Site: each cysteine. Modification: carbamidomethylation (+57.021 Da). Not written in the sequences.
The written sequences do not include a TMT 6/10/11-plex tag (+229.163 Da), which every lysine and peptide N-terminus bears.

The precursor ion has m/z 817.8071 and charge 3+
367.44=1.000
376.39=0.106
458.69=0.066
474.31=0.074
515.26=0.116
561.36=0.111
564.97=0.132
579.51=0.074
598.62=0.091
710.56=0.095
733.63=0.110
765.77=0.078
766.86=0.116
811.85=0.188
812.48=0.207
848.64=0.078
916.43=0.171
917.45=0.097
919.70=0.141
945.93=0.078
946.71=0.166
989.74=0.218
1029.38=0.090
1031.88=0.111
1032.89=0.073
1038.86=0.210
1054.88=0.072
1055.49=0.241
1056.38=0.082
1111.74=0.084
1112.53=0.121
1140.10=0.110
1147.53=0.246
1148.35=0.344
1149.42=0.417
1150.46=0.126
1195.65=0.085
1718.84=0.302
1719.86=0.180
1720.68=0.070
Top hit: LMSPEEIVQYIADKK [99%]
Modified residues: only the fixed ones
Chemical formula: C103[13C]12H190N21[15N]3O31S
Monoisotopic mass: 2450.4063 Da
Share of listed intensity explained: 63%
Backbone bonds with an ion: 12 of 14
Measured neutral mass: 2450.399 Da
Order not fixed by the main ion series: P4-E6
Identified fragments: 376.39 y1, 733.63 y2, 367.44 y2²⁺, 848.64 y3, 919.70 y4, 1195.65 y6, 598.62 y6²⁺, 945.93 y12²⁺, 989.74 y13²⁺, 1055.49 y14²⁺, 474.31 b2, 561.36 b3, 916.43 b6, 458.69 b6²⁺, 515.26 b7²⁺, 564.97 b8²⁺, 710.56 b10²⁺, 766.86 b11²⁺, 1718.84 b13, 1038.86 b14²⁺, 1029.38 b7 or b14-H2O²⁺, 811.85 precursor-H2O³⁺, 917.45 b6 isotope, 1719.86 b13 isotope

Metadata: Organism of origin: Sparus aurata. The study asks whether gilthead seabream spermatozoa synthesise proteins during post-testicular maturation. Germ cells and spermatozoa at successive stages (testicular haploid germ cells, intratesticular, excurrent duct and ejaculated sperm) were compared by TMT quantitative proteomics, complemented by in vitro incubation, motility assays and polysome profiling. FACS-isolated cells or sperm lysed in SDS; FASP tryptic digestion; TMT 6-plex (whole cell) or 10-plex (nuclear) labelling; SCX or high-pH RP fractionation; nanoLC-MS/MS on LTQ-Orbitrap XL (CID/HCD) or Orbitrap Fusion Lumos (SPS-MS3). The proteins underwent trypsin digestion. Peptides were fragmented with CID. Fragment m/z values are accurate only to about 0.5.